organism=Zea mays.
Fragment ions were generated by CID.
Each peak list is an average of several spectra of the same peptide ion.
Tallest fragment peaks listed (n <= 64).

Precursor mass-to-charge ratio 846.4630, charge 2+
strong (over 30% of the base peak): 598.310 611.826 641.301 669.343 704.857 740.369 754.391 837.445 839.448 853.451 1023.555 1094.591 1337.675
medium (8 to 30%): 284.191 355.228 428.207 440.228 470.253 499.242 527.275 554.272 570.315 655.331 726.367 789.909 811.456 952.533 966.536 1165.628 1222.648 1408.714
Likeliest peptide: LAVAN[Deamidated]GAAGIIVSNHGAR (0.99)
Modifications: deamidation on N5
Formula: C72H122N24O23
Calculated mass: 1690.9115 Da
Protein: Glycolate oxidase 1 (GO1, A0A3L6E0R4)
Location: 241-258
Taxon: Zea mays
Annotated peaks:
- 284.191: b3
- 355.228: b4
- 440.228: y4
- 470.253: b5
- 527.275: b6
- 554.272: y5
- 570.315: a7
- 598.310: b7
- 611.826: y13++
- 641.301: y6
- 669.343: b8
- 704.857: y15++
- 726.367: b9
- 740.369: y7
- 754.391: y16++
- 789.909: y17++
- 811.456: a10
- 837.445: precursor-H2O++
- 839.448: b10
- 853.451: y8
- 952.533: b11
- 966.536: y9
- 1023.555: y10
- 1094.591: y11
- 1165.628: y12
- 1222.648: y13
- 1337.675: y14
- 1408.714: y15